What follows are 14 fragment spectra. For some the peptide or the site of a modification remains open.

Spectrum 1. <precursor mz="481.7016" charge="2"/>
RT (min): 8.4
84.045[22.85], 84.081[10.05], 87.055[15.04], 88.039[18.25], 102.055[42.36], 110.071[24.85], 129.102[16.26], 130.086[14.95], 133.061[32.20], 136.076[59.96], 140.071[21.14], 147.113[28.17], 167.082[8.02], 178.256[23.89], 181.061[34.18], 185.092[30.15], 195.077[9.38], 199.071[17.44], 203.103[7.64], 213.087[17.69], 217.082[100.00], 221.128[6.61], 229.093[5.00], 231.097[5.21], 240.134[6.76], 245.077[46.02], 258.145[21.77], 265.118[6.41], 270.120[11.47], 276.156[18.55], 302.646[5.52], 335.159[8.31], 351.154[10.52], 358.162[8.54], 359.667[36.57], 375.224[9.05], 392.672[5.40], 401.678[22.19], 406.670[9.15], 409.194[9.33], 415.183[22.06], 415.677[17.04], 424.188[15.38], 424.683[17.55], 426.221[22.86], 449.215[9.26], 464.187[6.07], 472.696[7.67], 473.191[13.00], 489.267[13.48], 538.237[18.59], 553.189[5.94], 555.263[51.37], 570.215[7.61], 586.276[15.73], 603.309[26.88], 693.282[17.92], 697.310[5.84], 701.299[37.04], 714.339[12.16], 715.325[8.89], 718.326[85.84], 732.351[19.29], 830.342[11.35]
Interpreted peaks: imm E-H2O = 84.045; imm N = 87.055; a1 = 88.039; imm E = 102.055; imm H = 110.071; y1 = 133.061; imm Y = 136.076; a2 = 217.082; b2 = 245.077; y2 = 270.120; y5-NH3++ = 351.154; y5++ = 359.667; b6-H2O++ = 406.670; y3-NH3 = 409.194; y6-H2O++ = 415.183; b6++ = 415.677; y6++ = 424.188; y3 = 426.221; YER internal = 449.215; p-H2O++ = 472.696; p-NH3++ = 473.191; y4-NH3 = 538.237; y4 = 555.263; YERH internal = 586.276; b5 = 693.282; y5-NH3 = 701.299; y5 = 718.326; b6 = 830.342
Peptide call: DEYERHN
How sure: confident
Intensity explained: 61%
Bonds covered: 6 of 6
Residues whose order the peaks leave open: none

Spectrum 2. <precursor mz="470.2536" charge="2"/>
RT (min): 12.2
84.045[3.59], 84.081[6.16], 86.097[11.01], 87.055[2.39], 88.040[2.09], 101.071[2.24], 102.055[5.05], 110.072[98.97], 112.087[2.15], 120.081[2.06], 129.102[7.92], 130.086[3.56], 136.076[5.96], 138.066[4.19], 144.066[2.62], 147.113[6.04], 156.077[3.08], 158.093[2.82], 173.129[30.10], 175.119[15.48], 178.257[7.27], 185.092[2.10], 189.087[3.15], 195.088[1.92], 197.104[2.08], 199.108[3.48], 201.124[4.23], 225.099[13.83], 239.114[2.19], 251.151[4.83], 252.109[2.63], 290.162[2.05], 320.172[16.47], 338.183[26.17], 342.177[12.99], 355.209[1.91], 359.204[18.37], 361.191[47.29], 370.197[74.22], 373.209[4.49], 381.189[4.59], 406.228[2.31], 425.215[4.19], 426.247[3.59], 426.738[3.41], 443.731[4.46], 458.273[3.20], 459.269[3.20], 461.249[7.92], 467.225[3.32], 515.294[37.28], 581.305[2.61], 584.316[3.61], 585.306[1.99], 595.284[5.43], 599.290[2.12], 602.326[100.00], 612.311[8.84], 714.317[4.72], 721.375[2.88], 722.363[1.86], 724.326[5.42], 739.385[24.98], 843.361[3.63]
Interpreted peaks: imm L/I = 86.097; imm H = 110.072; imm R-NH3 = 112.087; y1-NH3 = 158.093; a2 = 173.129; y1 = 175.119; PS internal = 185.092; HS-CO internal = 197.104; b2 = 201.124; HS internal = 225.099; LH internal = 251.151; b3-H2O = 320.172; b3 = 338.183; y3-NH3 = 342.177; y3 = 359.204; y7-H2O++ = 361.191; y7++ = 370.197; HSGV internal = 381.189; b4 = 425.215; y8++ = 426.738; y4 = 458.273; p-H2O++ = 461.249; y5 = 515.294; b6 = 581.305; y6-H2O = 584.316; y6-NH3 = 585.306; y6 = 602.326; y7-H2O = 721.375; y7-NH3 = 722.363; y7 = 739.385
Peptide call: SLHSGVPSR
How sure: confident
Intensity explained: 81%
Bonds covered: 7 of 8
Residues whose order the peaks leave open: P7-S8

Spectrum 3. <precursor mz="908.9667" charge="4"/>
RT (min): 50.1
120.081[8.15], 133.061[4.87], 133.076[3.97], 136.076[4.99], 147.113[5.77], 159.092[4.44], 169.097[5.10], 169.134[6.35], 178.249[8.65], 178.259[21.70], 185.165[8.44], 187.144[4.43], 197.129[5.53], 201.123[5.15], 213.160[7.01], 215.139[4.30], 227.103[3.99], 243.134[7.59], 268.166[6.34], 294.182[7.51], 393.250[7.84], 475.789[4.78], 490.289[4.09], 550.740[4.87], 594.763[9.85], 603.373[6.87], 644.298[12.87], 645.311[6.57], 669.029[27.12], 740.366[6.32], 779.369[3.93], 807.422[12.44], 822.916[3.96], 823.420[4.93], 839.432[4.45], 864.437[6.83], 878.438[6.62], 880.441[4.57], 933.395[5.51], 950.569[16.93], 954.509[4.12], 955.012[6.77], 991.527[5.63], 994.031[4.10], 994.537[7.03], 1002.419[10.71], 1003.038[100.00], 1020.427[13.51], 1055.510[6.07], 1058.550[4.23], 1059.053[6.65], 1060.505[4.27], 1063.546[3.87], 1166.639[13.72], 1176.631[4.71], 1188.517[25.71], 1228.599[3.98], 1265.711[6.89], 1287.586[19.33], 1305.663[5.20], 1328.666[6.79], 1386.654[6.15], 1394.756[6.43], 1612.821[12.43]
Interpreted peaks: imm F = 120.081; y1 = 147.113; PA internal = 169.097; PV-CO internal = 169.134; VL-CO internal = 185.165; TL-CO internal = 187.144; PV internal = 197.129; VL internal = 213.160; TL internal = 215.139; EP internal = 227.103; LE internal = 243.134; PAV internal = 268.166; PPV internal = 294.182; PPVV internal = 393.250; y8++ = 475.789; y4 = 490.289; y5 = 603.373; y18+++ = 669.029; b9 = 933.395; y8 = 950.569; y17++ = 954.509; y17++ 13C = 955.012; y18-H2O++ = 994.031; y18-H2O++ 13C = 994.537; b10-H2O = 1002.419; y18++ = 1003.038; b10 = 1020.427; y29+++ = 1058.550; y19-NH3++ = 1059.053; y10 = 1166.639; b12 = 1188.517; y11 = 1265.711; b13 = 1287.586; b14 = 1386.654; y12 = 1394.756; y14 = 1612.821
Peptide call: AFGPSETNESPAVVLEPPVVSMEVSEPHILETLK
How sure: probable
Intensity explained: 69%
Bonds covered: 16 of 33
Residues whose order the peaks leave open: A1-S5, E6-E9, P11-A12, L15-E16, P18-V20, S21-M22, S25-E26, P27-I29, E31-L33

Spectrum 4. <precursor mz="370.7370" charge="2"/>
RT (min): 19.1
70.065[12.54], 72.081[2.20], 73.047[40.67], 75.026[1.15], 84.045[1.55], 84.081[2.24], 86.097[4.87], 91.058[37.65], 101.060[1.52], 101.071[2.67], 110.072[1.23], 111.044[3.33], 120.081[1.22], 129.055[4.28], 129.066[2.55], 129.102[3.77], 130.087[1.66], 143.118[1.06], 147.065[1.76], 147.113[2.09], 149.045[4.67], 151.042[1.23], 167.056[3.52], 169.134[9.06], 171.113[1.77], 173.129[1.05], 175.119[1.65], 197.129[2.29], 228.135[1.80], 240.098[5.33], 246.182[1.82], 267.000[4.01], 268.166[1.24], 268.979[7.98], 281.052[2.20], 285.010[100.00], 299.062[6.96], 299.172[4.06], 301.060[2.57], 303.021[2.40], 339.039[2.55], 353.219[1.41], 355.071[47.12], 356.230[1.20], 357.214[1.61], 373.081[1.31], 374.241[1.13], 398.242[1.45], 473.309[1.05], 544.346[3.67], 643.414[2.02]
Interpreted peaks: imm P = 70.065; imm V = 72.081; imm Q-NH3 = 84.045; imm K-NH3 = 84.081; imm Q = 101.071; y1-H2O = 129.102; y1-NH3 = 130.087; y1 = 147.113; a2 = 169.134; b2 = 197.129; y2 = 246.182; b3 = 268.166; y3-H2O = 356.230; y3-NH3 = 357.214; y3 = 374.241; y4 = 473.309; y5 = 544.346; y6 = 643.414
Peptide call: PVAVQVK
How sure: probable
Intensity explained: 15%
Bonds covered: 6 of 6
Residues whose order the peaks leave open: none

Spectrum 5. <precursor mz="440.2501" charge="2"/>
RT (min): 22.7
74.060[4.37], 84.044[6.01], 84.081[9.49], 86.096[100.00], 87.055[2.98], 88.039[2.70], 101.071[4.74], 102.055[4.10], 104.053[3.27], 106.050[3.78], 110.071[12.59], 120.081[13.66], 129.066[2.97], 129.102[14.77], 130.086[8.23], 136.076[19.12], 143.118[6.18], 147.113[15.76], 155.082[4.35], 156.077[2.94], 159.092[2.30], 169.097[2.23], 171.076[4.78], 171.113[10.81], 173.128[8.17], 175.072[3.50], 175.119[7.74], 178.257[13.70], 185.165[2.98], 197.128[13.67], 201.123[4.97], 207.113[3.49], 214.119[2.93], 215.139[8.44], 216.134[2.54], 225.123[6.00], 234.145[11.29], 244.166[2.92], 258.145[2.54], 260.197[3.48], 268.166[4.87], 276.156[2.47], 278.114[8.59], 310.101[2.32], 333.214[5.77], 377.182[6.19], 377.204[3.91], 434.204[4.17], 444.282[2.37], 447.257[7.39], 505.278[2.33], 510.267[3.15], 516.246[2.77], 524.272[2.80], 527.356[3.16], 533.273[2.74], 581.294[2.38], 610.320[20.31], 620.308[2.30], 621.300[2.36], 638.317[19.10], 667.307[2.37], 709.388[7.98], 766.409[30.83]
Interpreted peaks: imm K-NH3 = 84.081; imm L/I = 86.096; imm N = 87.055; y1-H2O = 129.102; y1-NH3 = 130.086; imm Y = 136.076; a2 = 143.118; y1 = 147.113; b2 = 171.113; NV internal = 214.119; y2-H2O = 216.134; y2 = 234.145; YN internal = 278.114; y3 = 333.214; VYN internal = 377.182; GVYN internal = 434.204; y4 = 447.257; y5 = 610.320; y6 = 709.388; y7 = 766.409
Peptide call: LGVYNVSK
How sure: confident
Intensity explained: 58%
Bonds covered: 7 of 7
Residues whose order the peaks leave open: none

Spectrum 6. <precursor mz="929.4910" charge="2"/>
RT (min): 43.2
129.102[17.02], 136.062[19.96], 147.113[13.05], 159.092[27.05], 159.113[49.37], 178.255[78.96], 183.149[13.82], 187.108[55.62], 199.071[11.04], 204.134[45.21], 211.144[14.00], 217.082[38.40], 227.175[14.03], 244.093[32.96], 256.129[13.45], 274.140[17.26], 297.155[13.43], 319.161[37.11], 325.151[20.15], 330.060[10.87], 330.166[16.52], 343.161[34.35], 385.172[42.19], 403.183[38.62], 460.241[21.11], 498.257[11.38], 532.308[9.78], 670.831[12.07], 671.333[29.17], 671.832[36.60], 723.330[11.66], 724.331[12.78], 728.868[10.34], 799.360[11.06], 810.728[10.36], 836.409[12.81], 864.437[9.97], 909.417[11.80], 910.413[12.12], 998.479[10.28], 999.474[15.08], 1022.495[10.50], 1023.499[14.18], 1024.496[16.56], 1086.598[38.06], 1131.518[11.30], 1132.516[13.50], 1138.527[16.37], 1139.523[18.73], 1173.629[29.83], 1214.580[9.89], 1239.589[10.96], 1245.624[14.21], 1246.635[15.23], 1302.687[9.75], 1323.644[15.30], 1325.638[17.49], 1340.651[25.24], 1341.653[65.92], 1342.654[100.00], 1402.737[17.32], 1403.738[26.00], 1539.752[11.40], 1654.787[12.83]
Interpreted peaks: y1-H2O = 129.102; y1 = 147.113; b2 = 244.093; b3-H2O = 325.151; b3 = 343.161; y5 = 532.308; y11 = 1086.598; y12 = 1173.629; y14 = 1402.737; y14 13C = 1403.738
Peptide call: ENVLTQSPAIMAASLGQK
How sure: likely

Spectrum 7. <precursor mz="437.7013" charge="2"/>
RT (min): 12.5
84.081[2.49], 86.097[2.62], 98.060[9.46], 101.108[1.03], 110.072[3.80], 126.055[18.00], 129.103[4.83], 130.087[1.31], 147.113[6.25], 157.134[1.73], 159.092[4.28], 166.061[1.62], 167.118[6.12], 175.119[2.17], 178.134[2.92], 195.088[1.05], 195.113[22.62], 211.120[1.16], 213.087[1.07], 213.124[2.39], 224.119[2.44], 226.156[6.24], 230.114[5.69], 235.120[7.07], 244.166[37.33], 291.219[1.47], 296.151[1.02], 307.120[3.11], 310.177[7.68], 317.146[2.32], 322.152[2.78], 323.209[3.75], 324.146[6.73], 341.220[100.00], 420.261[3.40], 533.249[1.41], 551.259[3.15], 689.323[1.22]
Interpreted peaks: no assignments
Peptide call: no confident match

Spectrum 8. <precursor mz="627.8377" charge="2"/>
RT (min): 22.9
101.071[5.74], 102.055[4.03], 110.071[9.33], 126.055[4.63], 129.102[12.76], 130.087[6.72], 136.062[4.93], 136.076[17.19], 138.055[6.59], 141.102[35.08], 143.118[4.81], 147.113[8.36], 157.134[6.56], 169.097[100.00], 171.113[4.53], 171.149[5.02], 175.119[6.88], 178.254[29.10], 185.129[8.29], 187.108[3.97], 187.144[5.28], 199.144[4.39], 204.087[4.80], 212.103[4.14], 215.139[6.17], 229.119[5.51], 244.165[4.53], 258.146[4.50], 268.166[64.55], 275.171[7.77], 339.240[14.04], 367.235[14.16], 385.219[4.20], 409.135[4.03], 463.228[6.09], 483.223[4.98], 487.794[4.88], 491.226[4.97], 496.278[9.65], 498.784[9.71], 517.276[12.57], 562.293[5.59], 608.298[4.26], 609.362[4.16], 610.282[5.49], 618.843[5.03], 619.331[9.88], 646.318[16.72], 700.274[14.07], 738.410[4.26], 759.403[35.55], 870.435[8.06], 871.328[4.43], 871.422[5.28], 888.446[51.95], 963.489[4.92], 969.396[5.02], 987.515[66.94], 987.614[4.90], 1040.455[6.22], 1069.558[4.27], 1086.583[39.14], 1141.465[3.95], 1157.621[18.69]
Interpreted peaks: imm Q = 101.071; imm E = 102.055; y1-H2O = 129.102; y1-NH3 = 130.087; a2 = 141.102; AV-CO internal = 143.118; y1 = 147.113; b2 = 169.097; AV internal = 171.113; VV-CO internal = 171.149; VV internal = 199.144; VE internal = 229.119; y2-NH3 = 258.146; b3 = 268.166; y2 = 275.171; a4 = 339.240; b4 = 367.235; y3-H2O = 385.219; b5 = 496.278; y4 = 517.276; b6 = 609.362; p-NH3++ = 619.331; y5 = 646.318; b7 = 738.410; y6 = 759.403; y7-H2O = 870.435; y7-NH3 = 871.422; y7 = 888.446; b9-NH3 = 963.489; y8 = 987.515; y9-NH3 = 1069.558; y9 = 1086.583; y10 = 1157.621
Peptide call: PAVVELENQQK
How sure: confident
Intensity explained: 73%
Bonds covered: 9 of 10
Residues whose order the peaks leave open: N8-Q9

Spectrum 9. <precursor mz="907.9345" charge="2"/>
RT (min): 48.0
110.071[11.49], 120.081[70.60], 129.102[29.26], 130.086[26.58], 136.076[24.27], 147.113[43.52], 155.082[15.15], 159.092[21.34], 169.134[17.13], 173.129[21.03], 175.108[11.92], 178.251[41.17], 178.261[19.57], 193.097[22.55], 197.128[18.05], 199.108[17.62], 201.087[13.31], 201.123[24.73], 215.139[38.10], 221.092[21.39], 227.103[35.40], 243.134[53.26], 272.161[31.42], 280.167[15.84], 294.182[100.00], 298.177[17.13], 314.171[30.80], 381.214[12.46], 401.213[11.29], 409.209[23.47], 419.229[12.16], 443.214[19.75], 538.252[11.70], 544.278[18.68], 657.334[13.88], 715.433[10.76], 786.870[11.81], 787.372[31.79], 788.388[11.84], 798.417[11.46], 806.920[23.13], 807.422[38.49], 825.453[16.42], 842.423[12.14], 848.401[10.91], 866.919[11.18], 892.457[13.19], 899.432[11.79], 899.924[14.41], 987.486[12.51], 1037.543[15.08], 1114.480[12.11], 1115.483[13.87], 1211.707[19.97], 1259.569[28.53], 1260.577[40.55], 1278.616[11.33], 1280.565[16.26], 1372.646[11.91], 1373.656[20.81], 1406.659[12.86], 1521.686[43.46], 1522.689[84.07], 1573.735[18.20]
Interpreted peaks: no assignments
Peptide call: no confident match

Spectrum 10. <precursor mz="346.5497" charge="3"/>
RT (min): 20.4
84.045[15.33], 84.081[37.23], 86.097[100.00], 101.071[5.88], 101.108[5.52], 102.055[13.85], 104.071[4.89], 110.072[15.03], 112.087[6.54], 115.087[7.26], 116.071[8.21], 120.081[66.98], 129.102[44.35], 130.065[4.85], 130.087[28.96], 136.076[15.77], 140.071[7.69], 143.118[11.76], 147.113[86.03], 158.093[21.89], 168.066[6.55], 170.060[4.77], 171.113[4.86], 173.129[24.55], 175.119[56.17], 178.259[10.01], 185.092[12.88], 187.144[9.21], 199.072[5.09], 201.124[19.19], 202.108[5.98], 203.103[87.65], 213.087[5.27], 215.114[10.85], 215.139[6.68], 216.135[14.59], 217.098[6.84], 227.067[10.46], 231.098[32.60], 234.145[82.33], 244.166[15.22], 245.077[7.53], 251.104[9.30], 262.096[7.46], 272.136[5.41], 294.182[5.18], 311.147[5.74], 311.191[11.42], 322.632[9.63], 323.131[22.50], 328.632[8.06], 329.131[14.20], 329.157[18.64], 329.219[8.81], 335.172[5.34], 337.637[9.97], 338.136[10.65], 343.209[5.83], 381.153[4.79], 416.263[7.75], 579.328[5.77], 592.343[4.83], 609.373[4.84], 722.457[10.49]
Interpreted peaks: imm K-NH3 = 84.081; imm L/I = 86.097; a1 = 101.108; b2++ = 129.102; y2-H2O = 185.092; y2 = 203.103; b6-NH3 = 592.343; b6 = 609.373; b7 = 722.457
Peptide call: KKPPGTLLPS
How sure: possible

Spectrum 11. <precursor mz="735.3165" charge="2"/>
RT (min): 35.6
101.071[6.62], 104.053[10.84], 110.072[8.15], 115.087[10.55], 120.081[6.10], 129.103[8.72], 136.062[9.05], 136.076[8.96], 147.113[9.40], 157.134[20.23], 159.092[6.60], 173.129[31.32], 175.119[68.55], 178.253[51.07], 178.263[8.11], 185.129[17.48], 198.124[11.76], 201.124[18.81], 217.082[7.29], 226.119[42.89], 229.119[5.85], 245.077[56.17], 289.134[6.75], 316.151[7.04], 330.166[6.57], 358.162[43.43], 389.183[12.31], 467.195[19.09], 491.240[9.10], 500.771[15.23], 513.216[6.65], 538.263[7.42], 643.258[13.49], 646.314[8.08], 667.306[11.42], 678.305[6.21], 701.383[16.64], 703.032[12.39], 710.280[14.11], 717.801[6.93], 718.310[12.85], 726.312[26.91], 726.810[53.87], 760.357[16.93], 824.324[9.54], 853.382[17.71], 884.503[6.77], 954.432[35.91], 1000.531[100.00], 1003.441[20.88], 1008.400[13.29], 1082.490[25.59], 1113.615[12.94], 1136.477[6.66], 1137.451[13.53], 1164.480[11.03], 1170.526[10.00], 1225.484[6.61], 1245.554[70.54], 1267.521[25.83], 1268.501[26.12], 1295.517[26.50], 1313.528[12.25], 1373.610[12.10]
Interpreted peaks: imm M = 104.053; a2 = 157.134; imm W = 159.092; y1 = 175.119; b2 = 185.129; y2-NH3 = 289.134; b4 = 467.195; y11++ = 643.258; y5 = 646.314; b7 = 710.280; p-H2O++ = 726.312; p-NH3++ = 726.810; y6 = 760.357; b8 = 824.324; y9 = 1003.441; a11 = 1136.477; y10-NH3 = 1137.451; b11 = 1164.480; a12 = 1267.521; b12 = 1295.517
Peptide call: ALMEGGENGPWMR + a sodium ion in place of a proton (+21.982 Da) (site open)
How sure: probable

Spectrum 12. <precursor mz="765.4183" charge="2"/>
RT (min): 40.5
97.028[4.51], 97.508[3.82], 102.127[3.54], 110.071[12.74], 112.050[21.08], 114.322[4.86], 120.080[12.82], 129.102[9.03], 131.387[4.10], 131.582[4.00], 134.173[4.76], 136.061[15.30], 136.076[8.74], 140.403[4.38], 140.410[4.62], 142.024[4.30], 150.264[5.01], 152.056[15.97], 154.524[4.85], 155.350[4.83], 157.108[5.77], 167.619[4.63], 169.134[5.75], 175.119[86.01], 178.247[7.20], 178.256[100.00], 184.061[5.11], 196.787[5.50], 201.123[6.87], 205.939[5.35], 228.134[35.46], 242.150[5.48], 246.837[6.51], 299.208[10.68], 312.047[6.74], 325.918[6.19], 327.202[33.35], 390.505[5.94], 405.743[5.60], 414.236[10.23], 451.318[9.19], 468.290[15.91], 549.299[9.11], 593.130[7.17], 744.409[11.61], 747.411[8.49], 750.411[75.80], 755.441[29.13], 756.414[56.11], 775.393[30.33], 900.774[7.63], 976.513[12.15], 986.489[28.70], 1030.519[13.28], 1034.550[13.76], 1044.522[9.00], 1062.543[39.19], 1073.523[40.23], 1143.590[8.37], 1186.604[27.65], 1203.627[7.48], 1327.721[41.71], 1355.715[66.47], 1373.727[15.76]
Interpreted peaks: y1-H2O = 157.108; y1 = 175.119; IS internal = 201.123; b3 = 228.134; a4 = 299.208; b4 = 327.202; y4 = 468.290; y7 = 755.441; p-H2O++ = 756.414; b8 = 775.393; y9-NH3 = 986.489; a11 = 1034.550; b11-H2O = 1044.522; b11 = 1062.543; y10-NH3 = 1073.523; y11-NH3 = 1186.604; y11 = 1203.627; a14 = 1327.721; b14 = 1355.715
Peptide call: GGLVISPESLSPPVR + a sodium ion in place of a proton (+21.982 Da) (site open)
How sure: unlikely

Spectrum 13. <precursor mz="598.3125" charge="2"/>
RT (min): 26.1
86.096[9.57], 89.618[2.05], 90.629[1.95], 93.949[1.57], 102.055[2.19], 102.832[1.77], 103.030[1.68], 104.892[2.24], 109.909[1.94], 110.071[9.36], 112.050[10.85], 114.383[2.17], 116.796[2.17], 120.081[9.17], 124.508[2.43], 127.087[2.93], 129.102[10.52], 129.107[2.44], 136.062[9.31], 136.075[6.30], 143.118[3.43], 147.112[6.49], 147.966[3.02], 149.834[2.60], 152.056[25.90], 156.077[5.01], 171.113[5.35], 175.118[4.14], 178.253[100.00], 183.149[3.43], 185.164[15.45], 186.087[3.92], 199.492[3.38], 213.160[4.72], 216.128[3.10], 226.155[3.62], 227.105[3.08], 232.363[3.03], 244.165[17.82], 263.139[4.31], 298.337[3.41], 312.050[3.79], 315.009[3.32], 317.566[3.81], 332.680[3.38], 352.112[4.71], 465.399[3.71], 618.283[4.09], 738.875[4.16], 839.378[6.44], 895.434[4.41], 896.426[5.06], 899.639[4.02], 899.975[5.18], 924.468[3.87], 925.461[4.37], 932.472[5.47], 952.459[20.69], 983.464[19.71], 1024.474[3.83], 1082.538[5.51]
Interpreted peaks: imm L/I = 86.096; y1-H2O = 129.102; y1 = 147.112; a2 = 185.164; b2 = 213.160; y2-H2O = 226.155; y2 = 244.165; b8 = 839.378; y8 = 896.426; a9 = 924.468; b9 = 952.459; y9 = 983.464; y10 = 1082.538
Peptide call: LVSESSDVLPK, carrying a sodium ion in place of a proton (+21.982 Da) at an undetermined site
How sure: probable

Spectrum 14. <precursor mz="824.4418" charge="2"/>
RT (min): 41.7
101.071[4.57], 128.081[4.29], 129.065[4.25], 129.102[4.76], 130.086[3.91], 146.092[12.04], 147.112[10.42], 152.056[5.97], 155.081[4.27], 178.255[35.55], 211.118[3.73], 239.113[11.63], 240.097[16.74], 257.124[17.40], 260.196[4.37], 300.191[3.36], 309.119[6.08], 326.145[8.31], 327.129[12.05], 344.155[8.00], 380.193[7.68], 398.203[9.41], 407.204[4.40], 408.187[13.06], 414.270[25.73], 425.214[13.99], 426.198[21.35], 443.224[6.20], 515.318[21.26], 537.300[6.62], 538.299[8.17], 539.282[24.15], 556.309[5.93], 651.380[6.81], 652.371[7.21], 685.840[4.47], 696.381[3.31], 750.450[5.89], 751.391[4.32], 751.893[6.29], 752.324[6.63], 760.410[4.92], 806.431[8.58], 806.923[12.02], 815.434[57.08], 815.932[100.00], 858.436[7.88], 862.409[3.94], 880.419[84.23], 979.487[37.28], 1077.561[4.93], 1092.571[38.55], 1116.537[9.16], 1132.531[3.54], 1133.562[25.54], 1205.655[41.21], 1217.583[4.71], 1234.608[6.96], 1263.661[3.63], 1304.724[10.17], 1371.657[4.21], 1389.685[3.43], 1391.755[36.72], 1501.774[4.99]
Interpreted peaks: a1 = 101.071; y1-H2O = 129.102; y1-NH3 = 130.086; y1 = 147.112; PG internal = 155.081; b2-H2O = 239.113; b2-NH3 = 240.097; b2 = 257.124; y2 = 260.196; y3-NH3 = 300.191; b3-H2O = 326.145; b3-NH3 = 327.129; b3 = 344.155; y4 = 414.270; b4-H2O = 425.214; b4-NH3 = 426.198; b4 = 443.224; y5 = 515.318; b5-H2O = 538.299; b5-NH3 = 539.282; b5 = 556.309; b6-H2O = 651.380; b6-NH3 = 652.371; y13++ = 696.381; b7-H2O = 750.450; y14-NH3++ = 751.893; y14++ = 760.410; p-H2O++ = 815.434; p-NH3++ = 815.932; y8-H2O = 862.409; y8 = 880.419; y9 = 979.487; y10 = 1092.571; b10-NH3 = 1116.537; b10 = 1133.562; y11 = 1205.655; b11-NH3 = 1217.583; b11 = 1234.608; y12 = 1304.724; b13-NH3 = 1371.657; y13 = 1391.755; b14 = 1501.774
Peptide call: QQSVLLVPMDTPGIK with a sodium ion in place of a proton (+21.982 Da) (unlocalised)
How sure: probable

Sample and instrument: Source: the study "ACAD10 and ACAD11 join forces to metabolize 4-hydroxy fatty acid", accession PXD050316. The sample derives from Homo sapiens. HA/SBP-tagged ACAD10 affinity-purified from HepG2 lysate with anti-HA or streptavidin beads; S-Trap digestion with trypsin/LysC; nano-LC reversed-phase C18 gradient; Orbitrap Fusion Lumos DDA with HCD, Orbitrap MS1/MS2; Proteome Discoverer Sequest search. Conditions of this sample: material: cell lysate affinity pull-down; extract: anti-HA pull-down. Enzyme: trypsin. Peptides were fragmented with HCD and the spectra were recorded on Orbitrap Fusion Lumos.